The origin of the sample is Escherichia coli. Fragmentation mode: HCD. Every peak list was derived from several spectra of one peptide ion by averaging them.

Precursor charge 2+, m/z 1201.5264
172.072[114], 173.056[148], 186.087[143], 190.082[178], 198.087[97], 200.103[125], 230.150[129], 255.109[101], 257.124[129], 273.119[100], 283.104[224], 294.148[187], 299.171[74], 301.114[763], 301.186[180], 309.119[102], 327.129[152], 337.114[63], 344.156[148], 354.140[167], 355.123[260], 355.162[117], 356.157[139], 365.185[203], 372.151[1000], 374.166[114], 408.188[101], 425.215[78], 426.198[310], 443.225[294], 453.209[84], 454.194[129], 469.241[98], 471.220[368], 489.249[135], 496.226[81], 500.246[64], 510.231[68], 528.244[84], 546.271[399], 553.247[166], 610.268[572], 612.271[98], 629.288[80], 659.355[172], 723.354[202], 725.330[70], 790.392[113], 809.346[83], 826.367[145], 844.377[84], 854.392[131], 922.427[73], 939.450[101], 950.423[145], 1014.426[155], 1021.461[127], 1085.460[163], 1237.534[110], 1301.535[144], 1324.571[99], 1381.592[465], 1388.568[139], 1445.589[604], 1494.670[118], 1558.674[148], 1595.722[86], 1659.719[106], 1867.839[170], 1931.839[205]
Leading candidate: N[Deamidated]GQAVGTNTIGSSEAC[Carbamidomethyl]MLGGMAM[Oxidation]K (99%)
Modified residues: deamidation on N1, carbamidomethylation on C16 and oxidation on M23 | Chemical formula: C94H160N28O37S4 | Theoretical neutral mass: 2401.0382 Da | Backbone bonds with an ion: 20 of 23
Assignments: 294.148 [y2]; 365.185 [y3]; 496.226 [y4]; 553.247 [y5]; 610.268 [y6]; 723.354 [y7]; 854.392 [y8]; 1014.426 [y9]; 1085.460 [y10]; 1301.535 [y12]; 1388.568 [y13]; 1445.589 [y14]; 1558.674 [y15]; 1659.719 [y16]; 1931.839 [y19]; 173.056 [b2]; 301.114 [b3]; 372.151 [b4]; 471.220 [b5]; 528.244 [b6]; 629.288 [b7]; 844.377 [b9]; 230.150 [y2-CH4SO]; 301.186 [y3-CH4SO]; 489.249 [y5-CH4SO]; 546.271 [y6-CH4SO]; 659.355 [y7-CH4SO]; 790.392 [y8-CH4SO]; 950.423 [y9-CH4SO]; 1021.461 [y10-CH4SO]; 1237.534 [y12-CH4SO]; 1324.571 [y13-CH4SO]; 1381.592 [y14-CH4SO]; 1494.670 [y15-CH4SO]; 1595.722 [y16-CH4SO]; 1867.839 [y19-CH4SO]; 283.104 [b3-H2O]; 354.140 [b4-H2O]; 355.123 [b4-NH3]; 453.209 [b5-H2O]; 454.194 [b5-NH3]; 510.231 [b6-H2O]; 826.367 [b9-H2O]; 939.450 [b10-H2O]; 273.119 [a3]; 344.156 [a4]; 443.225 [a5]; 500.246 [a6]; 186.087 [GQ internal]; 200.103 [QA internal]; 257.124 [GQA internal]; 299.171 [QAV internal]; 374.166 [GTNT internal]